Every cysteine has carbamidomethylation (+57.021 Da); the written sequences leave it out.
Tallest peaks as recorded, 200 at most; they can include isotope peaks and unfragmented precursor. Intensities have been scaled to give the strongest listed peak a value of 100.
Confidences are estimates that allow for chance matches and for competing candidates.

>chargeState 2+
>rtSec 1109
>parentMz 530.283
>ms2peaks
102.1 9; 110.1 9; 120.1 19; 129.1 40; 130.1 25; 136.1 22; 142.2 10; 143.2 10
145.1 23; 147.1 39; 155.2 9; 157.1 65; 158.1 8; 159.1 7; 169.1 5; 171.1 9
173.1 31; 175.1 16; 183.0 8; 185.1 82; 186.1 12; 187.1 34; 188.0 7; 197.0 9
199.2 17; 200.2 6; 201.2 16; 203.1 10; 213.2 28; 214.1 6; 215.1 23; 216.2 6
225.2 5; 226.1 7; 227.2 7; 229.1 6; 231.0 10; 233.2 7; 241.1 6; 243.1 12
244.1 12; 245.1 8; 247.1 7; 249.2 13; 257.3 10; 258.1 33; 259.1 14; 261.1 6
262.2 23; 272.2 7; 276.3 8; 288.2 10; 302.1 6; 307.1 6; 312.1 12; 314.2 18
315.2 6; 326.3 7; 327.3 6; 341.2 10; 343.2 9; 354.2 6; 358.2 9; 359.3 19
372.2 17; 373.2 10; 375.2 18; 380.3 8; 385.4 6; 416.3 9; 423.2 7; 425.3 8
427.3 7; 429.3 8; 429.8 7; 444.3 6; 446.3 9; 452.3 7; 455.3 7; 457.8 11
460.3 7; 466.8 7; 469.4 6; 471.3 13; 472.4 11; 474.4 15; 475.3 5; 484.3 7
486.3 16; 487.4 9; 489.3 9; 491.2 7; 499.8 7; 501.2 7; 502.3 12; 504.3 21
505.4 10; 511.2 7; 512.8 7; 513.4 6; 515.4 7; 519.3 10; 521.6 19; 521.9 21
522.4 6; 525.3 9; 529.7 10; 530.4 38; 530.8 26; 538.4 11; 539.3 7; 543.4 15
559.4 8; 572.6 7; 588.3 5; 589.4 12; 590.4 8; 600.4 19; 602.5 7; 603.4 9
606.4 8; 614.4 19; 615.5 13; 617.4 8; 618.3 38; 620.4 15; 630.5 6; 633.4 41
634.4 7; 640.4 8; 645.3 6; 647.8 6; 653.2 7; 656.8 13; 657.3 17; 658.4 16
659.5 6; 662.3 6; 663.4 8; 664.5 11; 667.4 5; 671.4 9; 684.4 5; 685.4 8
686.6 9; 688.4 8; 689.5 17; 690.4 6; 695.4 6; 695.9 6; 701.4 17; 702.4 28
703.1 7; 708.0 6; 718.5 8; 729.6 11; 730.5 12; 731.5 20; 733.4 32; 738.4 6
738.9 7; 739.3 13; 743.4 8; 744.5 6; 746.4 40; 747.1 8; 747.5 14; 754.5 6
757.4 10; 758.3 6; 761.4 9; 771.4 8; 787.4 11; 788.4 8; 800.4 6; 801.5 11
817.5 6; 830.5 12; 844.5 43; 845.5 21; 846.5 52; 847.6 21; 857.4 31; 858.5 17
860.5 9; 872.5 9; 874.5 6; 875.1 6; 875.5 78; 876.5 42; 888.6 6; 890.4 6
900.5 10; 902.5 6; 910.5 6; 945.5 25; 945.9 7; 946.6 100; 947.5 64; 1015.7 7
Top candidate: IAELEEIDK (confidence 99%)
Modifications: none
Calculated monoisotopic mass: 1058.5496 Da
Explained intensity: 26%
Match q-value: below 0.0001
Source protein: Histidine kinase (Nmar_0920, A9A2A5)
Observed mass: 1058.551 Da
Order not shown by the fragments: none
What each peak is: 147.1 = y1 +K, 262.2 = y2 +D, 375.2 = y3 +I, 504.3 = y4 +E, 633.4 = y5 +E, 746.4 = y6 +L, 875.5 = y7 +E, 946.6 = y8 +A, 185.1 = b2 +IA, 314.2 = b3 +E, 427.3 = b4 +L, 685.4 = b6 +EE, 129.1 = y1-H2O, 358.2 = y3-NH3, 486.3 = y4-H2O, 667.4 = b6-H2O, 157.1 = a2, 505.4 = y4 M+1, 634.4 = y5 M+1, 876.5 = y7 M+1, 947.5 = y8 M+1

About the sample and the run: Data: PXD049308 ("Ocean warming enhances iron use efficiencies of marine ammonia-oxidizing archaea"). Taxon: Nitrosopumilus maritimus SCM1. Conditions of this sample: strain: SCM1; material: whole cells; medium: trace metal clean medium with 1 mM ammonia. For digestion, trypsin was used. The instrument used was Orbitrap Fusion. Fragment masses are of low resolution, good to about 0.5 m/z.